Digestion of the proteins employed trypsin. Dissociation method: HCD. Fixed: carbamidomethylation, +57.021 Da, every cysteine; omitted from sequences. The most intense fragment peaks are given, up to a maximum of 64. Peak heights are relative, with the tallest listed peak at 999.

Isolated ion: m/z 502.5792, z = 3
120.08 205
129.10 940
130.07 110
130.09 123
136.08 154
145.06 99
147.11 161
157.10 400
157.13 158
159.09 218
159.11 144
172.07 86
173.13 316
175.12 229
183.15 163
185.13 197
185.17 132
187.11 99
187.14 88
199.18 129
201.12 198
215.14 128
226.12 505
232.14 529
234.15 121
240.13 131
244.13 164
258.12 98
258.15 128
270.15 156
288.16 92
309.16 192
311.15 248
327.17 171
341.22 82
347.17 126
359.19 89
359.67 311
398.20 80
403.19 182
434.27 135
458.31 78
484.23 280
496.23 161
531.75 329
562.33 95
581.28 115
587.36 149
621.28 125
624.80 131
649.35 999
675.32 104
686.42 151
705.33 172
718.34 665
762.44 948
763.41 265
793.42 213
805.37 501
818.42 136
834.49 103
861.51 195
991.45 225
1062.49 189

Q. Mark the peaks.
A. y1 +R (175.12), y2 +G (232.14), y3 +D (347.17), y4 +H (484.23), y5 +H (621.28), y5++ (311.15), y6 +P (718.34), y6++ (359.67), y7 +S (805.37), y7++ (403.19), y8 +W (991.45), y8++ (496.23), y9 +A (1062.49), y9++ (531.75), y10++ +V (581.28), y11++ +S (624.80), y12++ +T (675.32), b1 +(+43.01)-I (157.10), b2 +T (258.15), b2-H2O (240.13), b3-H2O (327.17), a1 (129.10), internal SV-CO (159.11), internal SV (187.11), internal AW (258.12), internal TSV-H2O (270.15), internal TSV (288.16), internal TSVA (359.19), imm. W (159.09)

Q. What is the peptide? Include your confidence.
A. (+43.01)-ITSVAWSPHHDGR (prob. 0.99)